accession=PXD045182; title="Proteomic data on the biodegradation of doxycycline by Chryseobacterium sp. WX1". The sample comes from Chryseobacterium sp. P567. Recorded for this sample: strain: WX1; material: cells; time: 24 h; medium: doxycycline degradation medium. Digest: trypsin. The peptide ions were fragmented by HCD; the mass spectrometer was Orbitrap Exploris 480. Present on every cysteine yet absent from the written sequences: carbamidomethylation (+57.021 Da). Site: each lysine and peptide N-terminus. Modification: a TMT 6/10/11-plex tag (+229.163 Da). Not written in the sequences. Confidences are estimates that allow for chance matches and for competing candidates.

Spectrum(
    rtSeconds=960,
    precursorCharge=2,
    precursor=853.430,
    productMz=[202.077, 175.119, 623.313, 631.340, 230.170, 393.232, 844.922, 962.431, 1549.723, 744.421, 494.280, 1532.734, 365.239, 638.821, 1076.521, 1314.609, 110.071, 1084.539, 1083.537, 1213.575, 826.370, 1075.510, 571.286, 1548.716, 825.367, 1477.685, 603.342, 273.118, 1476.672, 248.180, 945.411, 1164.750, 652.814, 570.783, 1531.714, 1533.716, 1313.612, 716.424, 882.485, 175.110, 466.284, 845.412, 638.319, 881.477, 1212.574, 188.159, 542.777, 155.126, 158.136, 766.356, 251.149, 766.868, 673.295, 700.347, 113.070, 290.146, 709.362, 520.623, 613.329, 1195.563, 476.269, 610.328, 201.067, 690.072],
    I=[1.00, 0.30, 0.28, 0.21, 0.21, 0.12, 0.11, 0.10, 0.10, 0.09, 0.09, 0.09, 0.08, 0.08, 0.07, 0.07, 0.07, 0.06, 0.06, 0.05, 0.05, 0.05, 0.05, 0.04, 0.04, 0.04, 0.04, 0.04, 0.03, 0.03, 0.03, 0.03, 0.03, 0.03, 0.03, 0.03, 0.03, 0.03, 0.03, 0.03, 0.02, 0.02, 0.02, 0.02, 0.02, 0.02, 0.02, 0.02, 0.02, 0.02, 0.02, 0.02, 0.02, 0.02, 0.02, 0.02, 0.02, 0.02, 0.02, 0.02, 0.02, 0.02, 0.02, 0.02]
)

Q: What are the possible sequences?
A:
1. YTHIHSDGYIDR (0.99)

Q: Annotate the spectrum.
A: 175.119 is y1 | 623.313 is y5 | 631.340 is b3 | 230.170 is whole tag | 393.232 is b1 | 844.922 is p-NH3^2 | 962.431 is y8 | 744.421 is b4 | 494.280 is b2 | 365.239 is a1 | 110.071 is immonium H | 1084.539 is b7 iso1 | 1083.537 is b7 | 1075.510 is y9 | 825.367 is y7 | 603.342 is a3 | 273.118 is y2-NH3 | 945.411 is y8-NH3 | 570.783 is b8^2 | 1531.714 is b11 | 1313.612 is y11 | 716.424 is a4 | 882.485 is b5 iso1 | 466.284 is a2 | 881.477 is b5 | 1212.574 is y10 | 251.149 is internal-HI | 290.146 is y2 | 613.329 is b3-H2O | 1195.563 is y10-NH3 | 476.269 is b2-H2O

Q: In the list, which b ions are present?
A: b1, b2, b3, b4, b5, b7, b8 and b11.

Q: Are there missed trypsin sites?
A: None present.

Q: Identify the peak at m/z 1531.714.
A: m/z: 1531.714 | Ion: b11 | Description: the first 11 residues (YTHIHSDGYID), charge 1+

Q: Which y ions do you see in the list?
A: y1, y2, y5, y7, y8, y9, y10 and y11.